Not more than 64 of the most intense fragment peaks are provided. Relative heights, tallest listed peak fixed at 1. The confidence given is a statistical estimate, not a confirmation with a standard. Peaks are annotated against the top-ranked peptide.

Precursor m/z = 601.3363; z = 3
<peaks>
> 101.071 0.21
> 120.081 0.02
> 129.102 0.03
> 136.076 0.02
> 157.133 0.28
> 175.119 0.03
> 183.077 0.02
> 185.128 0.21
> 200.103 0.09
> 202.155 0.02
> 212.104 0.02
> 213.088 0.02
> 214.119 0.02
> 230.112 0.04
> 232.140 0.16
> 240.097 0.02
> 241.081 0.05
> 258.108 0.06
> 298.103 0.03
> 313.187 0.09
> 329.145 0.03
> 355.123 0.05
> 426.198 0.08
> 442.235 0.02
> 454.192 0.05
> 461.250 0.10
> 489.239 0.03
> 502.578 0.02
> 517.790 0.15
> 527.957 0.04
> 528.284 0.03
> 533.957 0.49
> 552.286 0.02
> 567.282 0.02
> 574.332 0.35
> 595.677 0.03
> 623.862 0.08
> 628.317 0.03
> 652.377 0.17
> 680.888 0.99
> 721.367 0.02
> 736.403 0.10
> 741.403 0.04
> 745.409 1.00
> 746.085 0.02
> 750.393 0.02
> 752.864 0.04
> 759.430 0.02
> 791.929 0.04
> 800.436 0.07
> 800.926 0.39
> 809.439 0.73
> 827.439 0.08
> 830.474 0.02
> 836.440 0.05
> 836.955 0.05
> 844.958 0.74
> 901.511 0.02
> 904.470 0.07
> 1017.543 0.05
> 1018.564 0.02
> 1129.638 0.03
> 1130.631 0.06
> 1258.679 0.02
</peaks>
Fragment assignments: 101.071 is Q immonium | 136.076 is Y immonium | 157.133 is a2 | 175.119 is y1 | 185.128 is b2 | 200.103 is int. AQ | 214.119 is int. GGV | 230.112 is int. QE-CO | 232.140 is y2 | 240.097 is int. QE-H2O | 258.108 is int. QE | 313.187 is b3 | 329.145 is int. AQE | 461.250 is y7^2 | 489.239 is y4 | 517.790 is y8^2 | 574.332 is y9^2 | 623.862 is y10^2 | 628.317 is y5-NH3 | 652.377 is y11^2 | 680.888 is y12^2 | 736.403 is y13-H2O^2 | 741.403 is y6-NH3 | 745.409 is y13^2 | 800.436 is y14-H2O^2 | 800.926 is y14-NH3^2 | 809.439 is y14^2 | 836.440 is y15-NH3^2 | 844.958 is y15^2 | 904.470 is y7-NH3 | 1017.543 is y8-NH3 | 1129.638 is y9-H2O | 1130.631 is y9-NH3
Peptide call: IAQEGGVLLYLRQEGR (firm)
Modifications: none; Chemical formula: C79H132N24O24; Mass error: +1.4 ppm; Share of listed intensity explained: 82%; Backbone bonds with an ion: 12 of 15; Measured neutral mass: 1800.987 Da; Residues whose order the peaks leave open: Y10-R12, Q13-E14

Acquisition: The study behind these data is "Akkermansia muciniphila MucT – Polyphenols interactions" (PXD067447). Origin (species): Akkermansia muciniphila ATCC BAA-835. The sample: strain: MucT (ATCC BAA-835); material: cells; medium: basal medium; treatment: vehicle control; time: 21 h. Proteolysis: trypsin. Spectra were acquired by HCD fragmentation; the instrument was Orbitrap Exploris 480.